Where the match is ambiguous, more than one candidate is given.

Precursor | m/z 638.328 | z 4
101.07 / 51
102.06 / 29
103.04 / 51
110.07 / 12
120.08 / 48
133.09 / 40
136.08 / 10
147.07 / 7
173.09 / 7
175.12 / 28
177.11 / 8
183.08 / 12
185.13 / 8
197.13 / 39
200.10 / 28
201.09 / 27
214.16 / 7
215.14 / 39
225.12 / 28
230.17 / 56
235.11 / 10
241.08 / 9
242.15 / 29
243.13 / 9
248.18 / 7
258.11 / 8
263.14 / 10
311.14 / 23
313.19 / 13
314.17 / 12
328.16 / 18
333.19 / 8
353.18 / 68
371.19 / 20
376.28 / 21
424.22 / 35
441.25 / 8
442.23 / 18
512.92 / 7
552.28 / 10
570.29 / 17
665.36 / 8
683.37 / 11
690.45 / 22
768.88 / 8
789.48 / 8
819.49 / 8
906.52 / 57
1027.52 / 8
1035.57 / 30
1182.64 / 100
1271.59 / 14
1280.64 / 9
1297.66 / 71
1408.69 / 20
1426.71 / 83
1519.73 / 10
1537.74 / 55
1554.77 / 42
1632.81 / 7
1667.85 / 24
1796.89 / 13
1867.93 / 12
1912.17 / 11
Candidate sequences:
- ELQAQIAELQEDFESEK(tmt)ASR | 0.99
Share of listed intensity explained: 80%
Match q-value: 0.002
From protein: Myosin-10 (MYH10, P35580)
Organism: Homo sapiens
Labelled peaks:
ion	m/z
Q immonium	101.07
a1	102.06
F immonium	120.08
int. AE-CO	173.09
y1	175.12
int. AE-H2O	183.08
int. IA	185.13
int. QA	200.10
int. AE	201.09
int. LQ-CO	214.16
a2	215.14
b2-H2O	225.12
tag ion	230.17
int. LQ	242.15
b2	243.13
int. QE	258.11
int. LQA	313.19
int. IAE	314.17
int. QAQ	328.16
y3	333.19
b3-H2O	353.18
b3	371.19
b4-H2O	424.22
int. LQAQ	441.25
b4	442.23
b5-H2O	552.28
b5	570.29
b6-H2O	665.36
b6	683.37
y4	690.45
y11-H2O^2+	768.88
y5	819.49
y6	906.52
y7	1035.57
y8	1182.64
y9-NH3	1280.64
y9	1297.66
y10-H2O	1408.69
y10	1426.71
y11-NH3	1537.74
y11	1554.77
y12	1667.85
y13	1796.89
y14	1867.93

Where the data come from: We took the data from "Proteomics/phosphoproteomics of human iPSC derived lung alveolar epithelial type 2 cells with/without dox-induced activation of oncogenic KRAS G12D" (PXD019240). This one is from Homo sapiens. Experimental condition: strain: iPSC line with NKX2-1 GFP and SFTPC tdTomato reporters; material: iPSC-derived alveolar epithelial type 2 cells; genotype: doxycycline-inducible KRAS G12D in AAVS1; extract: whole proteome; tmt mix: doxycycline vs vehicle. Digestion of the proteins employed trypsin. The spectra were recorded on Q Exactive HF-X. The software merged each recognised isotope cluster into one peak at charge 1.